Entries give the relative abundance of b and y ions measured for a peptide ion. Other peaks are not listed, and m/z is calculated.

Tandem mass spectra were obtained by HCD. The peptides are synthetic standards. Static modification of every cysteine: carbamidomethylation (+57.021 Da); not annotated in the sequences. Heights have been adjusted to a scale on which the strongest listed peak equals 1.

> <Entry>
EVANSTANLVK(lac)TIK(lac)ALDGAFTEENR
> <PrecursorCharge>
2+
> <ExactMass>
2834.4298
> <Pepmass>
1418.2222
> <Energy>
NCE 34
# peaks
> 923.422|1.00 <y8+>
> 1222.570|0.45 <y11+>
> 1422.686|0.43 <y12+>
> 1038.449|0.36 <y9+>
> 1636.818|0.34 <y14+>
> 1151.533|0.25 <y10+>
> 795.363|0.22 <y6+>
> 1836.934|0.22 <y15+>
> 289.162|0.20 <y2+>
> 1535.770|0.19 <y13+>
> 900.442|0.14 <b9+>
> 418.204|0.14 <y3+>
> 648.295|0.14 <y5+>
> 175.119|0.14 <y1+>
> 1936.002|0.12 <y16+>
> 866.400|0.10 <y7+>
> 547.247|0.08 <y4+>
> 229.118|0.06 <b2+>
> 787.358|0.05 <b8+>
> 300.155|0.05 <b3+>
> 501.230|0.03 <b5+>

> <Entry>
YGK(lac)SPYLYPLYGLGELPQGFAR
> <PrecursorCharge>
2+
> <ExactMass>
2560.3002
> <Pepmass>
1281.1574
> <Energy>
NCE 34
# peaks
> 1517.811|1.00 <y14+>
> 675.357|0.28 <y6+>
> 1144.611|0.27 <y11+>
> 1680.874|0.24 <y15+>
> 421.208|0.24 <b3+>
> 788.441|0.17 <y7+>
> 974.505|0.16 <y9+>
> 1307.674|0.15 <y12+>
> 508.240|0.09 <b4+>
> 175.119|0.06 <y1+>
> 1420.758|0.06 <y13+>
> 1793.958|0.06 <y16+>
> 1087.589|0.06 <y10+>
> 450.246|0.05 <y4+>
> 881.440|0.04 <b7+>
> 1044.504|0.03 <b8+>
> 768.356|0.03 <b6+>
> 246.156|0.03 <y2+>
> 917.484|0.03 <y8+>
> 605.293|0.03 <b5+>
> 578.305|0.02 <y5+>
> 794.408|0.02 <b13++>
> 393.224|0.02 <y3+>
> 221.092|0.01 <b2+>
> 1957.022|0.01 <y17+>
> 759.409|0.01 <y14++>
> 1254.641|0.01 <b10+>
> 840.941|0.01 <y15++>
> 1141.556|0.01 <b9+>
> 654.341|0.01 <y12++>

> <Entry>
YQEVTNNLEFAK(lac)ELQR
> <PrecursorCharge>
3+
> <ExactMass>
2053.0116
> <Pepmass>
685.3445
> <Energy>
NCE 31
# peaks
> 175.119|1.00 <y1+>
> 963.526|0.91 <y7+>
> 520.240|0.74 <b4+>
> 745.420|0.45 <y5+>
> 849.374|0.44 <b7+>
> 816.457|0.42 <y6+>
> 545.304|0.39 <y4+>
> 416.262|0.26 <y3+>
> 303.178|0.24 <y2+>
> 1092.568|0.23 <y8+>
> 421.172|0.22 <b3+>
> 735.331|0.16 <b6+>
> 373.214|0.13 <y5++>
> 962.458|0.13 <b8+>
> 482.267|0.11 <y7++>
> 1091.500|0.07 <b9+>
> 1238.569|0.03 <b10+>
> 1433.738|0.02 <y11+>

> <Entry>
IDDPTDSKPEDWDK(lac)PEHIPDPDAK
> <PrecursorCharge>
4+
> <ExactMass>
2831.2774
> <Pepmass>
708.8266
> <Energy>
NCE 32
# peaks
> 430.230|1.00 <y4+>
> 218.150|0.59 <y2+>
> 229.118|0.36 <b2+>
> 642.309|0.30 <y6+>
> 830.387|0.24 <y21+++>
> 344.145|0.24 <b3+>
> 980.950|0.17 <y16++>
> 147.113|0.17 <y1+>
> 1118.548|0.08 <y10+>
> 907.072|0.07 <y23+++>
> 559.777|0.07 <y10++>
> 755.393|0.06 <y7+>
> 798.036|0.05 <y20+++>
> 659.836|0.05 <y11++>
> 726.011|0.04 <y18+++>
> 868.729|0.04 <y22+++>
> 810.389|0.04 <y13++>
> 333.177|0.03 <y3+>
> 1021.495|0.02 <y9+>
> 892.452|0.02 <y8+>
> 446.730|0.02 <y8++>
> 657.273|0.02 <b6+>
> 1044.997|0.02 <y17++>
> 654.302|0.02 <y16+++>
> 932.423|0.02 <y15++>
> 872.385|0.02 <b22+++>
> 872.400|0.02 <b8+>
> 1196.551|0.01 <y20++>
> 1318.664|0.01 <y11+>
> 1039.453|0.01 <b17++>
> 511.251|0.01 <y9++>
> 744.305|0.01 <b7+>
> 545.257|0.01 <y5+>
> 801.692|0.01 <b20+++>
> 693.304|0.01 <b17+++>
> 969.452|0.01 <b9+>
> 717.349|0.01 <y12++>
> 436.703|0.01 <b8++>
> 757.818|0.01 <b13++>
> 970.923|0.01 <b16++>
> 1399.601|0.01 <b12+>
> 542.246|0.01 <b5+>
> 906.402|0.01 <b15++>
> 1245.077|0.01 <y21++>
> 1514.628|0.01 <b13+>

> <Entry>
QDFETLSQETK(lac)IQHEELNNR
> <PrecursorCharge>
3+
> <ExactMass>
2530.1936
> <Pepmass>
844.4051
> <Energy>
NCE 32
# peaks
> 899.440|1.00 <y14++>
> 244.093|0.54 <b2+>
> 1006.506|0.52 <y16++>
> 175.119|0.51 <y1+>
> 911.433|0.40 <y7+>
> 1039.492|0.36 <y8+>
> 774.374|0.33 <y6+>
> 955.982|0.31 <y15++>
> 645.331|0.30 <y5+>
> 1144.561|0.21 <y18++>
> 391.161|0.17 <b3+>
> 727.373|0.15 <y11++>
> 1152.576|0.14 <y9+>
> 456.220|0.14 <y7++>
> 403.205|0.14 <y3+>
> 1071.027|0.14 <y17++>
> 949.426|0.12 <b8+>
> 791.895|0.11 <y12++>
> 1352.692|0.10 <y10+>
> 576.791|0.07 <y9++>
> 520.204|0.07 <b4+>
> 690.320|0.06 <b11++>
> 1453.739|0.06 <y11+>
> 289.162|0.05 <y2+>
> 855.924|0.04 <y13++>
> 516.289|0.04 <y4+>
> 520.249|0.04 <y8++>
> 1202.075|0.04 <y19++>
> 1710.841|0.03 <y13+>
> 1179.516|0.03 <b10+>
> 676.849|0.03 <y10++>
> 323.169|0.02 <y5++>
> 1797.873|0.01 <y14+>
> 1582.782|0.01 <y12+>
> 879.421|0.01 <b14++>
> 621.251|0.01 <b5+>

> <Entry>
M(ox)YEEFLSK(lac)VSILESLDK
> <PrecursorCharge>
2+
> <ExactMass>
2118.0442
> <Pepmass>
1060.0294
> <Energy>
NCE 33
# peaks
> 440.149|1.00 <b3+>
> 1290.715|0.91 <y11+>
> 904.499|0.89 <y8+>
> 311.106|0.88 <b2+>
> 704.383|0.75 <y6+>
> 462.256|0.66 <y4+>
> 569.191|0.51 <b4+>
> 1003.567|0.51 <y9+>
> 591.298|0.47 <y5+>
> 1403.799|0.46 <y12+>
> 262.140|0.38 <y2+>
> 147.113|0.37 <y1+>
> 1203.683|0.31 <y10+>
> 817.467|0.21 <y7+>
> 1550.868|0.21 <y13+>
> 716.260|0.19 <b5+>
> 375.224|0.16 <y3+>
> 764.884|0.07 <b12++>
> 829.344|0.07 <b6+>
> 1679.910|0.07 <y14+>
> 1528.760|0.07 <b12+>
> 1808.953|0.06 <y15+>

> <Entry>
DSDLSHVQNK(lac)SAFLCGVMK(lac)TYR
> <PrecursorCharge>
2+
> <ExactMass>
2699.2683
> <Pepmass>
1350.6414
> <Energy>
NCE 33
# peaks
> 655.268|1.00 <b6+>
> 754.337|0.62 <b7+>
> 926.476|0.35 <y7+>
> 770.387|0.33 <y5+>
> 175.119|0.31 <y1+>
> 439.230|0.31 <y3+>
> 318.093|0.28 <b3+>
> 882.395|0.27 <b8+>
> 996.438|0.24 <b9+>
> 338.182|0.23 <y2+>
> 1196.554|0.15 <b10+>
> 639.346|0.13 <y4+>
> 1501.692|0.12 <b13+>

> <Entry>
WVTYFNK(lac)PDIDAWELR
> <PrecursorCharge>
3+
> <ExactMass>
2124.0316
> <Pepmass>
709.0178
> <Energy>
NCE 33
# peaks
> 1114.553|1.00 <y9+>
> 175.119|0.26 <y1+>
> 288.203|0.21 <y2+>
> 674.362|0.19 <y5+>
> 902.473|0.18 <y7+>
> 789.389|0.14 <y6+>
> 1017.500|0.08 <y8+>
> 286.155|0.07 <b2+>
> 603.325|0.06 <y4+>
> 417.246|0.05 <y3+>
> 557.780|0.03 <y9++>